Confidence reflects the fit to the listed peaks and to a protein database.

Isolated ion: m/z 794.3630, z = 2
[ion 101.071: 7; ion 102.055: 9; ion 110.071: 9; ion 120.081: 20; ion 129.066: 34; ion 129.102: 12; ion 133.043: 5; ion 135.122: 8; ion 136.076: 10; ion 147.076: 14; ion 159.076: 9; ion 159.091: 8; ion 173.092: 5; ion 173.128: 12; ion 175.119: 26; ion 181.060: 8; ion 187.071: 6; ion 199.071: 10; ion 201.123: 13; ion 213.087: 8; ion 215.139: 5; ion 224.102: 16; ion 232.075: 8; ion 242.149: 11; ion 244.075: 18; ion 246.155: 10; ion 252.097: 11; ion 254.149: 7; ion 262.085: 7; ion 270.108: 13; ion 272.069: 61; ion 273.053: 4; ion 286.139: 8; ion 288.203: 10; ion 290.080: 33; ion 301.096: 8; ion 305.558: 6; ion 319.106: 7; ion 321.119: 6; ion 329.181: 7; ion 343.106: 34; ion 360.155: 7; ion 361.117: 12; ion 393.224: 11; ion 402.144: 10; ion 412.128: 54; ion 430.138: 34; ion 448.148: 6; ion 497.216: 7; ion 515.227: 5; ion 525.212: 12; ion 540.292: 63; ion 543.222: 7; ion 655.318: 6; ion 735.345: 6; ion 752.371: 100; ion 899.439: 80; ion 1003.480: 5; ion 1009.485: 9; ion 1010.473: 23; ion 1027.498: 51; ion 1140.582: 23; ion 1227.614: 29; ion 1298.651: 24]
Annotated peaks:
752.37: y6
899.44: y7
540.29: y4
272.07: b2-H2O
1027.50: y8
343.11: b3-H2O
430.14: b4-H2O
290.08: b2
1227.61: y10
175.12: y1
1298.65: y11
1010.47: y8-NH3
1140.58: y9
120.08: imm F
201.12: int. SL
361.12: b3
173.13: int. SL-CO
242.15: int. LQ
393.22: y3
246.16: y2
159.08: int. AS
102.06: a1
1009.49: y8-H2O
232.08: int. C[Carbamidomethyl]A
301.10: int. C[Carbamidomethyl]AS-H2O
213.09: int. PD
543.22: b5-H2O
360.16: int. FPD
319.11: int. C[Carbamidomethyl]AS
101.07: imm Q
329.18: int. SLQ
262.09: a2
735.35: y6-NH3
448.15: b4
655.32: y5
133.04: imm C(cam)
Ranked matches:
  EC[Carbamidomethyl]ASLQFPDFFAR - 99%
Modified residues: carbamidomethylation on C2
Monoisotopic mass: 1586.7188 Da
Error: -4.6 ppm
Explained intensity: 71%
From protein: Myeloblastin (Prtn3, Q61096)
Residues: 225-237
Protein's organism: Mus musculus
Precursor neutral mass: 1586.711 Da

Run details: The material is from Mus musculus. Experimental condition: treatment: pulsed SILAC heavy lysine diet. Proteolysis was carried out with trypsin. Peptides were fragmented with HCD.